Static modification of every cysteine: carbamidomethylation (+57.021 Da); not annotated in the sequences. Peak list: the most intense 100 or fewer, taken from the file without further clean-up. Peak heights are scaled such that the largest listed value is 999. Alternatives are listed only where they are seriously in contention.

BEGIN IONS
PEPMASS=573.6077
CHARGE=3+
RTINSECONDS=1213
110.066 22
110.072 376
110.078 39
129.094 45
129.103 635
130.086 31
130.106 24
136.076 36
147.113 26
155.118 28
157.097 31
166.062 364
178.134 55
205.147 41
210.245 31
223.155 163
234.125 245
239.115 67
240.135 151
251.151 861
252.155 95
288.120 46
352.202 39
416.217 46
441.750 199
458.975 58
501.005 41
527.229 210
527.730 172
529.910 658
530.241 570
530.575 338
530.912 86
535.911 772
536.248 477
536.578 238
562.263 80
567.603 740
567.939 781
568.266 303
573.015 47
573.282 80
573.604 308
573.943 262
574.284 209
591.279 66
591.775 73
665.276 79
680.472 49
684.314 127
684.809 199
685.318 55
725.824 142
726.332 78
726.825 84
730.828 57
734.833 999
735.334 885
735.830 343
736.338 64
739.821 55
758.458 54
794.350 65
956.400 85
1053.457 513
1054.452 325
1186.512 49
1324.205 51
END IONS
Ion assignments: 110.072 is imm. H; 129.103 is y1-H2O; 130.086 is y1-NH3; 130.106 is y1-H2O iso1; 147.113 is y1; 223.155 is a2; 239.115 is internal HT; 251.151 is b2; 252.155 is b2 iso1; 288.120 is internal TGE; 352.202 is b3; 416.217 is internal TGEK; 527.229 is y9^2+; 527.730 is y9^2+ iso1; 535.911 is y14^3+; 536.248 is y14^3+ iso1; 536.578 is y14^3+ iso2; 567.603 is prec-H2O^3+; 567.939 is prec-H2O^3+ iso1; 573.604 is prec^3+; 573.943 is prec^3+ iso1; 591.279 is y10^2+; 591.775 is y10^2+ iso1; 684.314 is y12^2+; 725.824 is y13-H2O^2+; 726.332 is y13-H2O^2+ iso1; 734.833 is y13^2+; 735.334 is y13^2+ iso1; 735.830 is y13^2+ iso2; 736.338 is y13^2+ iso3; 794.350 is y14-H2O^2+; 956.400 is y8; 1053.457 is y9; 1054.452 is y9 iso1
Candidate peptides:
- IHTGEKPFICN[Deamidated]GCGK (prob. 90%)
Mods: deamidation on N11; Monoisotopic mass: 1717.7916 Da; Species: Homo sapiens; Precursor neutral mass: 1717.801 Da; Stretches of unproven order: G4-E5, F8-G14

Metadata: The sample originates from Homo sapiens. Cleavage enzyme: trypsin. Tandem mass spectra were obtained by HCD.